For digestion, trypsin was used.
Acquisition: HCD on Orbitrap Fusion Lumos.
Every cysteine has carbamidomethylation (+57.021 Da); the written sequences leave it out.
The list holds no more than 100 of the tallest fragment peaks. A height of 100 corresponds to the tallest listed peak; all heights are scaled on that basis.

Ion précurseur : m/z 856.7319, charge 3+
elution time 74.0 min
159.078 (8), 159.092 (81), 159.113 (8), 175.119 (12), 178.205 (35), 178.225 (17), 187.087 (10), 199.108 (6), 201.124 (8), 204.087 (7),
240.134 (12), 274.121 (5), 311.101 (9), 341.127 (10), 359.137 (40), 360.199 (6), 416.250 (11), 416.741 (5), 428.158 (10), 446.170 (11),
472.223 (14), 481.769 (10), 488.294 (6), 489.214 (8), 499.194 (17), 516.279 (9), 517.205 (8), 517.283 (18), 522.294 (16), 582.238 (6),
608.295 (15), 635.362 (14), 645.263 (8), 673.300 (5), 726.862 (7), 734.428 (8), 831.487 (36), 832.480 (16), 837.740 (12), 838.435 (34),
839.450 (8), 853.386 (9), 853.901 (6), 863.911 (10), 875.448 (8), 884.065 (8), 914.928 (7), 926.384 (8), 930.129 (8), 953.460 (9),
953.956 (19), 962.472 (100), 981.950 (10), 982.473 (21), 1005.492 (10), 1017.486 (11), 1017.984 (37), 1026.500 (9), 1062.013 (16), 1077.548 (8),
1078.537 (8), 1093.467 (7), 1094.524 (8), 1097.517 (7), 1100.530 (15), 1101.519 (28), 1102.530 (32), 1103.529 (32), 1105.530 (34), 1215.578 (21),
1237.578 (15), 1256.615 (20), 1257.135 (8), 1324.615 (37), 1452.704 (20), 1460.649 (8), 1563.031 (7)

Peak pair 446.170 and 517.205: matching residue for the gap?
Between the peaks lies a gap of 71.035, matching alanine (A), for which the residue mass is 71.037.

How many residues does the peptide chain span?
It contains 22 residues.

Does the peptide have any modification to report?
Yes - deamidation on N1.

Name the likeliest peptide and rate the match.
* N[Deamidated]GWSAQPTCIKSCDMPVFKNAR (high, 98%)

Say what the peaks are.
y16^2 962.47
Imm-W 159.09
b3 359.14
y17-NH3^2 1017.98
y11 1324.62
y7 831.49
y19^2 1105.53
y12 1452.70
y16-NH3^2 953.96
b5-H2O 499.19
y18^2 1062.01
y10 1237.58
int. PTCI 472.22
y5 635.36
y1 175.12
y17-H2O^2 1017.49
y7^2 416.25
b4 446.17
y8^2 481.77
b3-H2O 341.13
b4-H2O 428.16
y17^2 1026.50
y16-H2O^2 953.46
b6 645.26
y6 734.43
y9 1077.55
b5 517.21
int. SA 159.08
y12^2 726.86
y4 488.29
y3 360.20
int. PT 199.11
int. WS 274.12

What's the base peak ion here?
m/z 962.472 is identified as y16^2, representing the last 16 residues (PTCIKSCDMPVFKNAR), charge 2+.